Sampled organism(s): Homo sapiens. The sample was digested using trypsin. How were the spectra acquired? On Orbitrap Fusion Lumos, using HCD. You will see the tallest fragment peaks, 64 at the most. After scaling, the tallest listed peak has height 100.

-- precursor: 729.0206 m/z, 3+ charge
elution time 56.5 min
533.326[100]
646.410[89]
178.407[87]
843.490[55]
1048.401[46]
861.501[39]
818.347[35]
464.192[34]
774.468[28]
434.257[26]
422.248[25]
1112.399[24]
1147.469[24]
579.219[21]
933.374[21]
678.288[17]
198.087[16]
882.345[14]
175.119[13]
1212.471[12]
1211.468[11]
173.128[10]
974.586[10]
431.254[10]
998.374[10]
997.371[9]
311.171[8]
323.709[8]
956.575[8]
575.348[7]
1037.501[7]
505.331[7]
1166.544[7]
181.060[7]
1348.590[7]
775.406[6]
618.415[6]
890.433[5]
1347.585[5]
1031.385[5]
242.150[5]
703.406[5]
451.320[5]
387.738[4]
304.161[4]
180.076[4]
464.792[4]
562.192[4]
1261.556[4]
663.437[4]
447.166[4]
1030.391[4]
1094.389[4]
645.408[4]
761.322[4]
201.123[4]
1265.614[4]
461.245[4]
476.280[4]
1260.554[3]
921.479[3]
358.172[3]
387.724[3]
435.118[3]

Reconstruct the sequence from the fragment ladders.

For precursor m/z 729.0206 and charge 3+: neutral mass 2184.040 Da.

y series from the C-terminal end, starting value H2O + H+ (19.018):
y1 175.119: +156.101 = R
y2 304.161: +129.042 = E
y3 464.192: +160.031 = C(+57.02)
y4 579.219: +115.027 = D
y5 678.288: +99.069 = V
y7 882.345: +204.057 = possibly G + M(+15.99)
y8 997.371: +115.026 = D
y9 1112.399: +115.028 = D
y10 1211.468: +99.069 = V
From the last y ion to the whole peptide (MH+): 973.58 = residues not identified by this step

Start at 1.007 (a proton) and follow the b series from the N-terminus:
b1 434.257: +433.250 = E with the terminal +304.21
b2 533.326: +99.069 = V
b3 646.410: +113.084 = L/I
b4 774.468: +128.058 = Q
b5 861.501: +87.033 = S
b6 974.586: +113.085 = L/I

Putting the steps together: (tmtpro)-EVLQSLVDD(204.057 Da)VDC(cam)ER. This is not a full sequence. I and L are not distinguished.

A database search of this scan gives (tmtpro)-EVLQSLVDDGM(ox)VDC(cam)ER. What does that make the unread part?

204.057 Da is GM(ox), whose residues add up to 204.057.
Total: 2184.036 Da calculated, 2184.040 Da from the precursor.

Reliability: 0.99
Assignments:
173.128: internal SL-CO
175.119: y1
201.123: internal SL
242.150: internal LQ
304.161: y2
434.257: b1
435.118: internal DDGM(ox)
447.166: y3-NH3
464.192: y3
505.331: a2
533.326: b2
562.192: y4-NH3
579.219: y4
618.415: a3
646.410: b3
678.288: y5
761.322: y13-H2O++
774.468: b4
818.347: y14-NH3++
843.490: b5-H2O
861.501: b5
882.345: y7
933.374: y8-CH4SO
956.575: b6-H2O
974.586: b6
997.371: y8
998.374: y8 M+1
1048.401: y9-CH4SO
1094.389: y9-H2O
1112.399: y9
1147.469: y10-CH4SO
1211.468: y10
1212.471: y10 M+1
1260.554: y11-CH4SO
1261.556: y11-CH4SO M+1
1347.585: y12-CH4SO
1348.590: y12-CH4SO M+1